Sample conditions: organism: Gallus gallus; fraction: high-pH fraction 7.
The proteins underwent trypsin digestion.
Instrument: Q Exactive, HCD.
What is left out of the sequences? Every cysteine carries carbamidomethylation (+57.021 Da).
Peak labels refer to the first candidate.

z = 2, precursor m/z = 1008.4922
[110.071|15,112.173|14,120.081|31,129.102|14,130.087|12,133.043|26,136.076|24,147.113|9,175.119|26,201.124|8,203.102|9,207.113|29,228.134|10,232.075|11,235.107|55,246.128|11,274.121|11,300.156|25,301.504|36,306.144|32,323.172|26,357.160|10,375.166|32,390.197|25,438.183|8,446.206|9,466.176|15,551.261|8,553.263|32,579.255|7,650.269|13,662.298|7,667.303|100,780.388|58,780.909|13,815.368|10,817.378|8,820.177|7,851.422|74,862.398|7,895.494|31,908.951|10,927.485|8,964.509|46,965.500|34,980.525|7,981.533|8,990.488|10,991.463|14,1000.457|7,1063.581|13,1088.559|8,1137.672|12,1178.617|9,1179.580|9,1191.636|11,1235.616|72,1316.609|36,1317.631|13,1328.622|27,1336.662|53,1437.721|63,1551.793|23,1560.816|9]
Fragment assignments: 147.113 -> y(1), 390.197 -> y(3), 553.263 -> y(4), 667.303 -> y(5), 780.388 -> y(6), 851.422 -> y(7), 964.509 -> y(8), 1063.581 -> y(9), 1178.617 -> y(10), 1235.616 -> y(11), 1336.662 -> y(12), 1437.721 -> y(13), 235.107 -> b(2), 306.144 -> b(3), 466.176 -> b(4), 579.255 -> b(5), 129.102 -> y(1)-H2O, 130.087 -> y(1)-NH3, 650.269 -> y(5)-NH3, 662.298 -> b(6)-H2O, 207.113 -> a(2), 551.261 -> a(5), 203.102 -> internal TT, 228.134 -> internal IN, 232.075 -> internal AC, 246.128 -> internal CL-CO, 274.121 -> internal CL, 357.160 -> internal CLT-H2O, 375.166 -> internal CLT, 446.206 -> internal ACLT, 120.081 -> imm F, 133.043 -> imm C(cam), 136.076 -> imm Y
Match: SFACLTTGDVIAINYNEK
Estimated confidence: 99%
Runners-up: nothing close
Modified residues: only the fixed ones; Formula: C88H138N22O30S; Calculated mass: 2014.9670 Da; Precursor error: +1.4 ppm; Intensity explained: 66%; Neutral mass: 2014.970 Da